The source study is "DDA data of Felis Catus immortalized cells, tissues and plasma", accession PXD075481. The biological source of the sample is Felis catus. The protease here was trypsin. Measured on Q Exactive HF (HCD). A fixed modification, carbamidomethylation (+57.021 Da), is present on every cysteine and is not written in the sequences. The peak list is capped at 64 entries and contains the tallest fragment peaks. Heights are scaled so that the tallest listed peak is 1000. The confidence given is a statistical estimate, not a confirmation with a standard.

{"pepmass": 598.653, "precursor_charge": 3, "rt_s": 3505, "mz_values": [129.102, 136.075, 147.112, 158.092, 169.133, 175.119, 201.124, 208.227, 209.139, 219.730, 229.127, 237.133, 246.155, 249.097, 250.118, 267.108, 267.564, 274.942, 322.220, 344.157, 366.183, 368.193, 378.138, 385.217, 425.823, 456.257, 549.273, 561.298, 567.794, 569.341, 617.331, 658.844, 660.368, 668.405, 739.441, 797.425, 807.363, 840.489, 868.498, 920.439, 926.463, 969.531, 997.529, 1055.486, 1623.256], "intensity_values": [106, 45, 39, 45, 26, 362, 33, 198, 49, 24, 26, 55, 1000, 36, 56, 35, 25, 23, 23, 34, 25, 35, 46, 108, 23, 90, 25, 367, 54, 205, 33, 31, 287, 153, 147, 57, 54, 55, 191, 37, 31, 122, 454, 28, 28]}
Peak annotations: 158.092 y1-17; 175.119 y1; 201.124 VT internal; 209.139 HV-28 internal; 229.127 y2-17; 237.133 HV internal; 246.155 y2; 249.097 EH-18 internal; 267.108 EH internal; 344.157 y3-17; 368.193 b3-17; 385.217 b3; 456.257 b4; 561.298 y5; 567.794 b10^2+; 569.341 b5; 617.331 b11^2+; 658.844 b12-18^2+; 660.368 y6; 668.405 b6; 739.441 b7; 797.425 y7; 840.489 a8; 868.498 b8; 926.463 y8; 969.531 a9; 997.529 b9
Proposed peptides:
1. RLDALVAEEHVTVDAR | 0.99
Molecular formula: C76H128N24O26 | Monoisotopic mass: 1792.9432 Da | Matched intensity: 83% | Protein: Nudix hydrolase domain-containing protein (NUDT5, A0ABI7Z1V7) | Protein positions: 181-196 | Residues whose order the peaks leave open: R1-D3, T12-D14